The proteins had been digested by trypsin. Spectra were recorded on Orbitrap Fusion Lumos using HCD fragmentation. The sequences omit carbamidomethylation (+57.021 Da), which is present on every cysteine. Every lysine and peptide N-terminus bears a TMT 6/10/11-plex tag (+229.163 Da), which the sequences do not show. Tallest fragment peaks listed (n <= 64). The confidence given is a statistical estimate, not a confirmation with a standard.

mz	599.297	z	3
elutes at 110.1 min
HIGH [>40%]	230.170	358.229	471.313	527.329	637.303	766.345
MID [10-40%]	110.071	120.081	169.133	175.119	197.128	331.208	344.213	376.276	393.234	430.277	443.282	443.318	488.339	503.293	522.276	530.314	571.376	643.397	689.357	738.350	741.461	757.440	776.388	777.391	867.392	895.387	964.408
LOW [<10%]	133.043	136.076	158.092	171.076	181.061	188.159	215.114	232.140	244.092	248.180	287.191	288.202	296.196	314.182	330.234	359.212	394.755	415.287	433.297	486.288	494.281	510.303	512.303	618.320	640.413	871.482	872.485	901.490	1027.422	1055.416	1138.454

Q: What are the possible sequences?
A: YEDEECTLPVVGR - confident, 99%

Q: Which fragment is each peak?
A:
ion	m/z
Imm-C(cam)	133.043
Imm-Y	136.076
y1-NH3+	158.092
PV-CO internal	169.133
y1+	175.119
PV internal	197.128
y2-NH3+	215.114
intact tag	230.170
y2+	232.140
PVV internal	296.196
y3-NH3+	314.182
y3+	331.208
b1+	393.234
y4+	430.277
a2+	494.281
y5-NH3+	510.303
b2+	522.276
y5+	527.329
b3+	637.303
y6+	640.413
a4+	738.350
y7+	741.461
b4+	766.345
a5+	867.392
b5+	895.387
y8+	901.490
a6+	1027.422
b6+	1055.416
b7-H2O+	1138.454
Further peaks fit a co-eluting peptide: NVSLNNFSADQVTR, charge 3, m/z 598.65; its peaks: b2+ 443.282, y4+ 503.293, b3+ 530.314, y5+ 618.320, b4+ 643.397, y6+ 689.357, b5+ 757.440, y7+ 776.388, b6+ 871.482